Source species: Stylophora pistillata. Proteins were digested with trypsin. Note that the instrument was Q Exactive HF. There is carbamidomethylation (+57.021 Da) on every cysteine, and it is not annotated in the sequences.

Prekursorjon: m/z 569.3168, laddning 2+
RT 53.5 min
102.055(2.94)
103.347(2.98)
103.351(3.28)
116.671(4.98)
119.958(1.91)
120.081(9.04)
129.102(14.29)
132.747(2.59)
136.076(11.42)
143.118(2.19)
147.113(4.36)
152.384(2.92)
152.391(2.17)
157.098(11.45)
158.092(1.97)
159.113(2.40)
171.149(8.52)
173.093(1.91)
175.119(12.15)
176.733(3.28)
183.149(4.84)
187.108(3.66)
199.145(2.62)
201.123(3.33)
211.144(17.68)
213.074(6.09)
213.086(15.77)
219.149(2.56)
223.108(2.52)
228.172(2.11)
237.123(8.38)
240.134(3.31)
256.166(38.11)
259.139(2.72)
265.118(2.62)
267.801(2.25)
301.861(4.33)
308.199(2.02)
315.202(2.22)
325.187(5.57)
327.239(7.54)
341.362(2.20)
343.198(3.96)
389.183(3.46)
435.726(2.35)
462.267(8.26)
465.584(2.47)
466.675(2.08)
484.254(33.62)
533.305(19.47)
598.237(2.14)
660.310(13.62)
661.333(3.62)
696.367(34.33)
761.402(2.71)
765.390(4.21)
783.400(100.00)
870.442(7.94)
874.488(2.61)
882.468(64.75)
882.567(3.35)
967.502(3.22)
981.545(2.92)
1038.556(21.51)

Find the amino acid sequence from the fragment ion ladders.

The precursor ion (m/z 569.3168, charge 2+) has a neutral mass of 1136.619 Da.

From the C-terminus, the y series, with water plus one proton (19.018) as its origin:
y1 175.119: +156.101 = R
y? 462.267: +287.148 = maybe M + R; order not shown
y? 533.305: +71.038 = A
y? 696.367: +163.062 = Y
y? 783.400: +87.033 = S
y? 882.468: +99.068 = V
y? 981.545: +99.077 = V
y? 1038.556: +57.011 = G
Beyond the last y ion, up to the whole peptide (MH+): 99.07 = V

b-ion series, N-terminus onward, starting at 1.007 (a proton):
b? 157.098: +156.091 = maybe R, or G + V; order not shown
b? 256.166: +99.068 = V

From these steps alone: VGVVSYA[287.148]R.

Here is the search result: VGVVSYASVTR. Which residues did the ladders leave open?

SVT weighs 287.148, for the gap of 287.148.
Peptide mass: 1136.619 Da (calculated).

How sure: firm
Explained peaks: 129.102 [a2] | 136.076 [immonium Y] | 157.098 [b2] | 158.092 [y1-NH3] | 159.113 [VS-CO internal] | 171.149 [VV-CO internal] | 175.119 [y1] | 187.108 [VS internal] | 199.145 [VV internal] | 201.123 [VT internal] | 228.172 [a3] | 256.166 [b3] | 259.139 [y2-NH3] | 343.198 [GVVS internal] | 462.267 [y4] | 533.305 [y5] | 696.367 [y6] | 765.390 [y7-H2O] | 783.400 [y7] | 882.468 [y8] | 981.545 [y9] | 1038.556 [y10]